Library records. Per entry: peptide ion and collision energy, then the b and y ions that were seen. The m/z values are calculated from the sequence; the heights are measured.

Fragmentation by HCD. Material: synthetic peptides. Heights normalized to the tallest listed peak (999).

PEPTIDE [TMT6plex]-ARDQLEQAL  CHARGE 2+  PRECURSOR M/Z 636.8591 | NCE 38
  535.7932: 999 = b(7)(2+)
  471.7639: 686 = b(6)(2+)
  571.3118: 313 = b(8)(2+)
  132.1019: 161 = y(1)
  572.3354: 161 = b(3)
  203.1390: 141 = y(2)
  942.5206: 131 = b(6)
  350.7006: 111 = b(4)(2+)
  407.2426: 91 = b(5)(2+)
  1070.5792: 50 = b(7)
  331.1976: 30 = y(3)
  700.3940: 30 = b(4)
  813.4780: 30 = b(5)
  301.2073: 20 = b(1)
  457.3084: 20 = b(2)
  701.3828: 10 = y(6)
  1141.6163: 10 = b(8)

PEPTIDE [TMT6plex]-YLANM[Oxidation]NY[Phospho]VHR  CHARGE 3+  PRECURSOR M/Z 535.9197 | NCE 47
  393.2336: 999 = b(1)
  175.1190: 789 = y(1)
  506.3176: 619 = b(2)
  312.1779: 420 = y(2)
  577.3547: 370 = b(3)
  411.2463: 240 = y(3)
  691.3976: 180 = b(4)
  654.2759: 100 = y(4)
  156.5926: 60 = y(2)(2+)
  768.3188: 50 = y(5)
  327.6416: 10 = y(4)(2+)

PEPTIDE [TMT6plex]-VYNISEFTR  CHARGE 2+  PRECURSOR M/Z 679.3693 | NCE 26
  1029.5000: 999 = y(8)
  935.5035: 869 = b(6)
  329.2386: 819 = b(1)
  175.1190: 639 = y(1)
  423.2350: 480 = y(3)
  606.3448: 350 = b(3)
  1082.5720: 320 = b(7)
  719.4290: 310 = b(4)
  1183.6196: 280 = b(8)
  866.4366: 260 = y(7)
  806.4610: 220 = b(5)
  492.3019: 190 = b(2)
  639.3097: 180 = y(5)
  752.3937: 120 = y(6)
  276.1666: 60 = y(2)
  552.2776: 60 = y(4)

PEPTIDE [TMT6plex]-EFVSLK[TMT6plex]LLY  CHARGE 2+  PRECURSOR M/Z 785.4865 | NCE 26
  694.9495: 999 = b(8)(2+)
  638.4075: 430 = b(7)(2+)
  581.8654: 190 = b(6)(2+)
  965.6233: 160 = y(6)
  359.2128: 130 = b(1)
  1211.7601: 130 = y(8)
  605.3496: 110 = b(3)
  506.2812: 100 = b(2)
  765.5072: 80 = y(4)
  1064.6917: 80 = y(7)
  692.3817: 50 = b(4)
  805.4657: 50 = b(5)
  878.5912: 40 = y(5)

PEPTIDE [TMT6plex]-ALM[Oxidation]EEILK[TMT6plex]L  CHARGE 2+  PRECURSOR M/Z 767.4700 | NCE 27
  701.9226: 999 = b(8)(2+)
  301.2073: 340 = b(1)
  414.2914: 330 = b(2)
  489.3598: 280 = y(2)
  602.4438: 200 = y(3)
  715.5280: 180 = y(4)
  844.5705: 160 = y(5)
  819.4120: 150 = b(5)
  690.3694: 140 = b(4)
  561.3268: 130 = b(3)
  973.6131: 100 = y(6)
  1233.7325: 100 = y(8)
  932.4960: 90 = b(6)
  1120.6486: 80 = y(7)
  1045.5801: 70 = b(7)

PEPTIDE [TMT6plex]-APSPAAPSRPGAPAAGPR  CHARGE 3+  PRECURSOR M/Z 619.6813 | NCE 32
  778.9182: 999 = y(17)(2+)
  793.4315: 563 = y(9)
  301.2073: 410 = b(1)
  532.8062: 256 = b(9)(2+)
  724.4191: 230 = b(6)
  764.9253: 128 = b(15)(2+)
  653.3820: 102 = b(5)
  686.8759: 77 = y(15)(2+)
  729.4067: 77 = b(14)(2+)
  397.2194: 51 = y(9)(2+)
  485.2921: 51 = b(3)
  567.3123: 51 = y(12)(2+)
  568.3202: 51 = y(6)
  645.3618: 51 = b(12)(2+)
  730.3918: 51 = y(16)(2+)
  841.9624: 51 = b(17)(2+)
  175.1190: 26 = y(1)

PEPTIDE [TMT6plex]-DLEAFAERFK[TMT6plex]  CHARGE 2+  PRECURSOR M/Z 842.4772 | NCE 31
  670.3822: 999 = y(9)(2+)
  345.1971: 280 = b(1)
  587.3238: 250 = b(3)
  1097.6305: 230 = y(7)
  1339.7572: 210 = y(9)
  549.3189: 200 = y(7)(2+)
  679.4453: 190 = y(3)
  376.2757: 160 = y(1)
  1005.5090: 140 = b(7)
  1226.6731: 140 = y(8)
  658.3609: 130 = b(4)
  458.2812: 120 = b(2)
  805.4293: 120 = b(5)
  1026.5934: 100 = y(6)
  523.3442: 90 = y(2)
  879.5250: 80 = y(5)
  581.3087: 70 = b(8)(2+)
  654.8429: 60 = b(9)(2+)
  876.4664: 60 = b(6)
  1161.6101: 60 = b(8)
  1308.6786: 50 = b(9)
  808.4879: 40 = y(4)
  513.8004: 20 = y(6)(2+)
  613.8402: 20 = y(8)(2+)

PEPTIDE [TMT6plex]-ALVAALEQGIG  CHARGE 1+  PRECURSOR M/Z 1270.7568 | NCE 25
  1195.7247: 999 = b(10)
  897.5607: 839 = b(7)
  1025.6193: 709 = b(8)
  768.5181: 679 = b(6)
  655.4340: 619 = b(5)
  1082.6407: 569 = b(9)
  584.3969: 410 = b(4)
  513.3598: 390 = b(3)
  414.2914: 150 = b(2)
  301.2073: 60 = b(1)
  687.3672: 20 = y(7)
  374.2034: 10 = y(4)
  758.4043: 10 = y(8)
  857.4727: 10 = y(9)
  970.5568: 10 = y(10)

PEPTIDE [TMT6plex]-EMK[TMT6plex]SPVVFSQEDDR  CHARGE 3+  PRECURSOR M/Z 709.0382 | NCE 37
  565.8358: 999 = b(6)(2+)
  290.1459: 989 = y(2)
  175.1190: 859 = y(1)
  615.3701: 669 = b(7)(2+)
  467.7752: 440 = b(4)(2+)
  896.3745: 300 = y(7)
  359.2128: 260 = b(1)
  688.9042: 260 = b(8)(2+)
  1191.5641: 260 = y(10)
  995.4429: 250 = y(8)
  749.3060: 200 = y(6)
  918.4843: 190 = b(12)(2+)
  424.2592: 180 = b(3)(2+)
  975.9978: 170 = b(13)(2+)
  1278.5961: 160 = y(11)
  405.1729: 140 = y(3)
  732.4203: 130 = b(9)(2+)
  490.2533: 110 = b(2)
  883.9509: 110 = y(13)(2+)
  847.5112: 90 = b(3)
  818.4306: 80 = y(12)(2+)
  1130.6644: 80 = b(6)
  516.3016: 60 = b(5)(2+)
  662.2740: 60 = y(5)
  796.4495: 60 = b(10)(2+)
  934.5432: 60 = b(4)
  1094.5112: 60 = y(9)
  534.2155: 50 = y(4)
  1229.7328: 50 = b(7)
  860.9708: 40 = b(11)(2+)